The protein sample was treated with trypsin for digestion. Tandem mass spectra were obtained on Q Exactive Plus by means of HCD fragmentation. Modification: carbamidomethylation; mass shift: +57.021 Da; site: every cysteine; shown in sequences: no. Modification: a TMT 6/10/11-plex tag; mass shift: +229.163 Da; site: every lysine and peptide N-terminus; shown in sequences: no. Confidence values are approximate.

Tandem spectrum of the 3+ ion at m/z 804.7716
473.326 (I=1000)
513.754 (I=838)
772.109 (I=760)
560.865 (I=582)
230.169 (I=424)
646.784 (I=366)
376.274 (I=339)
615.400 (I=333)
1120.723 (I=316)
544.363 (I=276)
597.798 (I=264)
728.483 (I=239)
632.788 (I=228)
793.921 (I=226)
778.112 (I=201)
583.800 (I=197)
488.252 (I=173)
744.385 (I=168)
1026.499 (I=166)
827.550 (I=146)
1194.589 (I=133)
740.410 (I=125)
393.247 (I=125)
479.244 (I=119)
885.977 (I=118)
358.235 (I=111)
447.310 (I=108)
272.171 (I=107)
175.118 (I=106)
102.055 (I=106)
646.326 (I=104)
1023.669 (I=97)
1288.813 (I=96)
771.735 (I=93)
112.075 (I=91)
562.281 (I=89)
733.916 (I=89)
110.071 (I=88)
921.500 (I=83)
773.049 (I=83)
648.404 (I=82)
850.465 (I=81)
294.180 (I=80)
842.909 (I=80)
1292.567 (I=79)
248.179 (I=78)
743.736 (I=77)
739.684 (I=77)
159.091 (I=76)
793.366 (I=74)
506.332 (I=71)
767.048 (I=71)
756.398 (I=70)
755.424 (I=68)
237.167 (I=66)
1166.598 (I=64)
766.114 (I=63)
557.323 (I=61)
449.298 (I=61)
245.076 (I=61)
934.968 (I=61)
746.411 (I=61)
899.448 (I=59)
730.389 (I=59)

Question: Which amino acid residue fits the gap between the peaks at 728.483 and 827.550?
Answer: It works out to 99.067, which fits valine (V) (residue mass 99.068).

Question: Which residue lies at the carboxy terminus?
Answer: Lysine (K).

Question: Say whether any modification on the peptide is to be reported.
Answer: Yes - phosphorylation on S7.

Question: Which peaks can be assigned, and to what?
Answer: y(1) (376.274), y(2) (473.326), y(2)^2+ (237.167), y(3) (544.363), y(4) (615.400), y(5) (728.483), y(6) (827.550), y(8) (1023.669), y(9) (1120.723), y(9)^2+ (560.865), y(11) (1288.813), b(2) (488.252), b(6)^2+ (479.244), b(9) (1292.567), b(9)^2+ (646.784), b(12)^2+ (793.366), b(13)^2+ (842.909), b(14)^2+ (899.448), b(15)^2+ (934.968), b(7)-H3PO4 (1026.499), b(7)-H3PO4^2+ (513.754), b(8)-H3PO4^2+ (562.281), b(9)-H3PO4 (1194.589), b(9)-H3PO4^2+ (597.798), b(10)-H3PO4^2+ (646.326), b(12)-H3PO4^2+ (744.385), b(13)-H3PO4^2+ (793.921), b(14)-H3PO4^2+ (850.465), b(15)-H3PO4^2+ (885.977), b(16)-H3PO4^2+ (921.500), p-H3PO4^3+ (772.109), PPV internal (294.180), PPVV internal (393.247), PPVVI internal (506.332), immonium E (102.055), cleaved tag (230.169)

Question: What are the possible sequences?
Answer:
1) EEPRSES(ph)PAPPVVIAAPK (confidence 0.98)

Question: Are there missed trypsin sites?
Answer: Missed cleavages: 1; C-terminal to R4.

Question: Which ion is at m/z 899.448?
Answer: The ion at m/z 899.448 is b(14)^2+, corresponding to the first 14 residues (EEPRSESPAPPVVI), charge 2+.

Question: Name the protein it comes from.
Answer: Tight junction protein ZO-2a isoform X1 (tjp2a, A0A8M3B637), residues 570 to 587.

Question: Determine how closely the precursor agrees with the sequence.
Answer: Calc. m/z 804.7695, error +2.6 ppm.